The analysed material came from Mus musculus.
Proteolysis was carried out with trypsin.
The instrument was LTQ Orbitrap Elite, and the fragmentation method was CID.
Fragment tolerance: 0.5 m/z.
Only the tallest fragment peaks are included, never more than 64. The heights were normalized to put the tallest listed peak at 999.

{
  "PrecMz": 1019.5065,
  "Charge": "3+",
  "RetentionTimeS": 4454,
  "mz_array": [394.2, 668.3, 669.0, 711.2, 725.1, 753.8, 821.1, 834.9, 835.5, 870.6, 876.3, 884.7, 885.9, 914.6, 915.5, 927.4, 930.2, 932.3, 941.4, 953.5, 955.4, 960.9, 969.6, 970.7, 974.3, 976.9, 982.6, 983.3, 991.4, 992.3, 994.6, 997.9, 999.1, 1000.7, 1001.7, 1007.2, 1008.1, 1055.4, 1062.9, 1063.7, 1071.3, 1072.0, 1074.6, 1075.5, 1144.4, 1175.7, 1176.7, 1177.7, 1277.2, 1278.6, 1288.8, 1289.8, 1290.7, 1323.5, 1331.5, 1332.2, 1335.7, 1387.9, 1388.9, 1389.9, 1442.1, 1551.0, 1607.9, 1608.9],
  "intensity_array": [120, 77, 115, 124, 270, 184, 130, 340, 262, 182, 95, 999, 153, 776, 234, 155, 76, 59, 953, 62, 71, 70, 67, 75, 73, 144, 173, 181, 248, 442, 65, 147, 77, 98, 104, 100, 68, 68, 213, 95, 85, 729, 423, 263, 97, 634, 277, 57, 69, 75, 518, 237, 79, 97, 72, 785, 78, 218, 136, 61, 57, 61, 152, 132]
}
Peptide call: KAGHPFMWNEHLGYVLTC(+57.02)PSNLGTGLR isolated at M+1
ID confidence: tentative, 60%
Close rivals: KAGHPFMWN(+0.98)EHLGYVLTC(+57.02)PSNLGTGLR (speculative, 5%)
Labelled peaks (best match): {"b4": 394.2, "b11²⁺": 668.3, "b12²⁺": 725.1, "b13²⁺": 753.8, "b14²⁺": 834.9, "b15²⁺": 884.7, "y9": 914.6, "y9 isotope": 915.5, "b16²⁺": 941.4, "y26³⁺": 976.9, "b17-H2O²⁺": 982.6, "b17²⁺": 991.4, "y10": 1074.6, "y10 isotope": 1075.5, "y20²⁺": 1144.4, "y11": 1175.7, "y11 isotope": 1176.7, "b22²⁺": 1277.2, "y12": 1288.8, "y12 isotope": 1289.8, "b11": 1335.7, "y13": 1387.9, "y13 isotope": 1388.9, "y14": 1551.0, "y15": 1607.9, "y15 isotope": 1608.9}